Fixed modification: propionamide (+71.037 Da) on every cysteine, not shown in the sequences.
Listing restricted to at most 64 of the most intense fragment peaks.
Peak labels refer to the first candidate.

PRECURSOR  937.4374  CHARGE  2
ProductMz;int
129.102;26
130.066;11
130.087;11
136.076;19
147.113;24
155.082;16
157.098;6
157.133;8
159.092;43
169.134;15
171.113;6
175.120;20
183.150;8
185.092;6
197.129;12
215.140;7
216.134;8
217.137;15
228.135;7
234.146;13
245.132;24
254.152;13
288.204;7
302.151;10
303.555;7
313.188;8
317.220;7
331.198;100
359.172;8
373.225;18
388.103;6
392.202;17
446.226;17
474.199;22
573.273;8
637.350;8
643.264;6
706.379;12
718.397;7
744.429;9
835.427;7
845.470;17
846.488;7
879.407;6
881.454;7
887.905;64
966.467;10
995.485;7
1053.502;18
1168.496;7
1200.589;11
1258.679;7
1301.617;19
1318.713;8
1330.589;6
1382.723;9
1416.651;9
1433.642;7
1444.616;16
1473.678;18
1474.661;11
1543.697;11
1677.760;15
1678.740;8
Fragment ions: y1 at 147.113, y2 at 234.146, y3 at 331.198, y4 at 446.226, y6 at 706.379, y7 at 835.427, y8 at 966.467, y9 at 1053.502, y10 at 1200.589, y11 at 1301.617, y12 at 1416.651, y13 at 1473.678, y15 at 1677.760, y16^2 at 887.905, b2 at 197.129, b3 at 254.152, b6 at 573.273, b11 at 1168.496, b14 at 1543.697, y1-18 at 129.102, y1-17 at 130.087, y2-18 at 216.134, y3-18 at 313.188, y16-17^2 at 879.407, a2 at 169.134, int. PG at 155.082, int. PS-28 at 157.098, int. PS at 185.092, int. PGF at 302.151, int. PGFG at 359.172, int. PGFGD at 474.199
Candidate peptides:
1. VPGFGDTFSMEFLDPSK (very strong, 99%)
Elemental formula: C86H124N18O27S
Calculated mass: 1872.8604 Da
Error: -0.1 ppm
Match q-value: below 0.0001
Observed mass: 1872.860 Da
Residues whose order the peaks leave open: F12-L13

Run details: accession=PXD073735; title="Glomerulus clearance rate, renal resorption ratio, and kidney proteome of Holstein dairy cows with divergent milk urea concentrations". The sample is from Bos taurus. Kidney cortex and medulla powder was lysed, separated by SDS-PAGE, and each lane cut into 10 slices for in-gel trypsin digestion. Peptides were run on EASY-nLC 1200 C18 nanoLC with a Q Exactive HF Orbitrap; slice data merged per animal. The peptides result from digestion with trypsin. Analysis was carried out on Q Exactive HF.